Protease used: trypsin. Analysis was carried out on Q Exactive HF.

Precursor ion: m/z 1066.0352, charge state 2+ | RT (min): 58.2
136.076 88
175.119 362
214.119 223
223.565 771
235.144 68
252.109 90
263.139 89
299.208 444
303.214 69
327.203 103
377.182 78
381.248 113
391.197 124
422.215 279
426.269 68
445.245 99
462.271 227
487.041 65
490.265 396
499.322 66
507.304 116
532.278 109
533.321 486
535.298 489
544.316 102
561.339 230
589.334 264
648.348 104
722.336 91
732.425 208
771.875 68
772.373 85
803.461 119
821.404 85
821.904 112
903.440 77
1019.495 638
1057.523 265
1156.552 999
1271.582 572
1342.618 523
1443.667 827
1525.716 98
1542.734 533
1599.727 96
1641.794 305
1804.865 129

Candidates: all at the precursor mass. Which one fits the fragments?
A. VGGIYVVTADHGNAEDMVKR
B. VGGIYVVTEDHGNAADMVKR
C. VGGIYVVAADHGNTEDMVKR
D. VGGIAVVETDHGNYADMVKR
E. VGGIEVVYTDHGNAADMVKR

The answer is VGGIYVVTADHGNAEDMVKR, option A. The b and y ion matches total 19 for A, 16 for B, 15 for C, 7 for D and 7 for E.

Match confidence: almost certain, 99%
Peak identities:
* 136.076 = immonium Y
* 175.119 = y(1)
* 214.119 = b(3)
* 235.144 = YV-CO internal
* 263.139 = YV internal
* 299.208 = a(4)
* 303.214 = y(2)
* 327.203 = b(4)
* 391.197 = GGIY internal
* 462.271 = a(5)
* 490.265 = b(5)
* 533.321 = y(4)
* 561.339 = a(6)
* 589.334 = b(6)
* 648.348 = y(5)
* 722.336 = y(13)(2+)
* 771.875 = y(14)(2+)
* 772.373 = y(14)(2+) isotope
* 821.404 = y(15)(2+)
* 821.904 = y(15)(2+) isotope
* 1019.495 = y(9)
* 1057.523 = precursor-NH3(2+)
* 1156.552 = y(10)
* 1271.582 = y(11)
* 1342.618 = y(12)
* 1443.667 = y(13)
* 1525.716 = y(14)-NH3
* 1542.734 = y(14)
* 1641.794 = y(15)
* 1804.865 = y(16)